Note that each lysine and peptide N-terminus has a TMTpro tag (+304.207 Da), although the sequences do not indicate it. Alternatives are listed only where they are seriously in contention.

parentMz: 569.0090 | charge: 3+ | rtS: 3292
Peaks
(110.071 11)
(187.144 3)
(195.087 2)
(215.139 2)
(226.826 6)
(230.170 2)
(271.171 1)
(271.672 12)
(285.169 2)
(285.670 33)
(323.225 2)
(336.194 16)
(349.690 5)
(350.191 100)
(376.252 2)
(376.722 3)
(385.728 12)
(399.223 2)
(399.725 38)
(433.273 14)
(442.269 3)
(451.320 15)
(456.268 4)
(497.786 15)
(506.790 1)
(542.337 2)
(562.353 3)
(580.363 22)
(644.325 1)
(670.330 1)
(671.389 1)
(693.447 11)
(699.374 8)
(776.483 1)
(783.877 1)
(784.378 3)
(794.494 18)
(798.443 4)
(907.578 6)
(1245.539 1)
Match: AGHEVITIEK (confidence 0.99)
Elemental formula: C64[13C]14H131N15[15N]4O22
Error: -0.9 ppm
Share of listed intensity explained: 81%
Bond coverage: 9 of 9
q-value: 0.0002
Precursor neutral mass: 1704.005 Da
Peak annotations: 350.19 b4²⁺, 399.73 b5²⁺, 285.67 b3²⁺, 580.36 y2, 794.49 y4, 451.32 y1, 497.79 b7-H2O²⁺, 433.27 b2, 110.07 immonium H, 693.45 y3, 699.37 b4, 907.58 y5, 798.44 b5, 456.27 b6²⁺, 562.35 y2-H2O, 187.14 int IT-CO, 376.25 b1, 542.34 a3, 195.09 int GH, 215.14 int IT, 776.48 y4-H2O, 506.79 b7²⁺

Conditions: Enzymatic digestion was performed using trypsin. Which instrument? Orbitrap Fusion Lumos.